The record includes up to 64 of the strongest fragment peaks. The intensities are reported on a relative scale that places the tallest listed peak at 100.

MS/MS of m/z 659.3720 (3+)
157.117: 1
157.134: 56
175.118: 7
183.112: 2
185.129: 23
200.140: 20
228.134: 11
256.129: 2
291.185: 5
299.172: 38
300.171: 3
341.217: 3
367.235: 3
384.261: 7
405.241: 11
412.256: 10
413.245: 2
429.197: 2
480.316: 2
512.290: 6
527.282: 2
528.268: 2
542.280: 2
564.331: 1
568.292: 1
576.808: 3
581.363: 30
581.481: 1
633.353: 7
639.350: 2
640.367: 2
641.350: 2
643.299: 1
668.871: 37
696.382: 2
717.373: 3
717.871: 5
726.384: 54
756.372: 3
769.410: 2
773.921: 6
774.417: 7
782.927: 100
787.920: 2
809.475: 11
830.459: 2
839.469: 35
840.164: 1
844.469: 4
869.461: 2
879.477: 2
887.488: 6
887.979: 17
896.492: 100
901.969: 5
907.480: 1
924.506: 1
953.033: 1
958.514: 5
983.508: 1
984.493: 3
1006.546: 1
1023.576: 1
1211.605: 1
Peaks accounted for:
782.93: y13^2+
896.49: y15^2+
157.13: a2
726.38: y12^2+
299.17: b3
668.87: y11^2+
839.47: y14^2+
581.36: y4
185.13: b2
200.14: internal-IN-28
887.98: y15-17^2+
405.24: y6^2+
809.48: y6
228.13: internal-IN
412.26: b4
175.12: y1
633.35: y10^2+
384.26: a4
774.42: y13-17^2+
512.29: y8^2+
773.92: y13-18^2+
887.49: y15-18^2+
717.87: y12-17^2+
291.19: y4^2+
341.22: internal-INI
576.81: y9^2+
717.37: y12-18^2+
429.20: internal-DALE
830.46: y14-18^2+
640.37: b6
907.48: y7-17
1023.58: y8
953.03: y16^2+
1006.55: y8-17
924.51: y7
568.29: y9-17^2+
Plausible peptides:
  AINILDALEVDLDHLRR | 0.99
PTMs: none | Chemical formula: C86H146N26O27 | Precursor mass error: +4.6 ppm | Share of listed intensity explained: 91% | Cleavages seen: 13 of 16 | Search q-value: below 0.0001 | Source protein: ATPase AAA-2 domain protein (Celly_2413, F0RHG4) | Location: 45-61 | Taxon: Cellulophaga lytica | Precursor neutral mass: 1975.094 Da | Order not shown by the fragments: L12-D13, H14-R16

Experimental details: Species in the dataset: Cellulophaga lytica and Pseudosulfitobacter pseudonitzschiae. The sample: material: cells from agar colonies; medium: RMAR agar (1.2% agar). Proteolytic enzyme: trypsin. Note that the data were acquired on Orbitrap Exploris 480 with HCD fragmentation.